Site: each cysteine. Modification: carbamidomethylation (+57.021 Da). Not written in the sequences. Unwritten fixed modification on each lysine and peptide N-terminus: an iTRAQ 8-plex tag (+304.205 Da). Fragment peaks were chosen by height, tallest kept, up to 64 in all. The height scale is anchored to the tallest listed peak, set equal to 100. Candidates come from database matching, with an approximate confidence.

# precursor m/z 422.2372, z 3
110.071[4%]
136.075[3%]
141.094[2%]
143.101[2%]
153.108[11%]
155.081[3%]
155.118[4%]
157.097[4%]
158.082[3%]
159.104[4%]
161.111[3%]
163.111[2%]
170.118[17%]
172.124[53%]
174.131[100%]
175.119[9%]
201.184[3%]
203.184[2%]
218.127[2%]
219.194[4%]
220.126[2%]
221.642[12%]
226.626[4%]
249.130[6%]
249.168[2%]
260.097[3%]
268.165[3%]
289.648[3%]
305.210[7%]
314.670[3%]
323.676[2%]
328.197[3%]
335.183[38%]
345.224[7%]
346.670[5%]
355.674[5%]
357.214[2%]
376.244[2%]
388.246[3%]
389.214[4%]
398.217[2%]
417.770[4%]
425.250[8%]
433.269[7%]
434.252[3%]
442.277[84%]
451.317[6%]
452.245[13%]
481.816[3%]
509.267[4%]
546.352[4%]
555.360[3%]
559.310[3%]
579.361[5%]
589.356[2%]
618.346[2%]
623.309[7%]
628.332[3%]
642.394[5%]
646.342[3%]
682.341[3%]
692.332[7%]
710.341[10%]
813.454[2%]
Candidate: M[Oxidation]GNSIPGLR
How sure: almost certain, 99%
Modified residues: oxidation on M1
Molecular formula: C46[13C]7H93N16[15N]O16S
Cleavages seen: 7 of 8
Protein match: Dehydrogenase E1 component domain-containing protein (PTTT1_LOCUS30475, A0A8J9T6E4)
Protein's organism: Phaeodactylum tricornutum
Fragment assignments:
110.071[4%] = ?
136.075[3%] = ?
141.094[2%] = ?
143.101[2%] = ?
153.108[11%] = ?
155.081[3%] = ?
155.118[4%] = ?
157.097[4%] = ?
158.082[3%] = ?
159.104[4%] = ?
161.111[3%] = ?
163.111[2%] = ?
170.118[17%] = ?
172.124[53%] = ?
174.131[100%] = ?
175.119[9%] = y1
201.184[3%] = ?
203.184[2%] = ?
218.127[2%] = ?
219.194[4%] = ?
220.126[2%] = ?
221.642[12%] = y4++
226.626[4%] = ?
249.130[6%] = ?
249.168[2%] = ?
260.097[3%] = ?
268.165[3%] = internal-IPG
289.648[3%] = ?
305.210[7%] = whole tag
314.670[3%] = ?
323.676[2%] = ?
328.197[3%] = y3-NH3
335.183[38%] = ?
345.224[7%] = y3
346.670[5%] = ?
355.674[5%] = ?
357.214[2%] = ?
376.244[2%] = ?
388.246[3%] = ?
389.214[4%] = ?
398.217[2%] = ?
417.770[4%] = ?
425.250[8%] = y4-NH3
433.269[7%] = ?
434.252[3%] = ?
442.277[84%] = y4
451.317[6%] = ?
452.245[13%] = b1
481.816[3%] = ?
509.267[4%] = b2
546.352[4%] = ?
555.360[3%] = y5
559.310[3%] = b3-CH4SO
579.361[5%] = ?
589.356[2%] = ?
618.346[2%] = ?
623.309[7%] = b3
628.332[3%] = ?
642.394[5%] = y6
646.342[3%] = b4-CH4SO
682.341[3%] = ?
692.332[7%] = b4-H2O
710.341[10%] = b4
813.454[2%] = y8

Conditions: The sample originates from Phaeodactylum tricornutum. Sample conditions: material: cells. The protease used was trypsin. The mass spectrometer was LTQ Orbitrap Velos.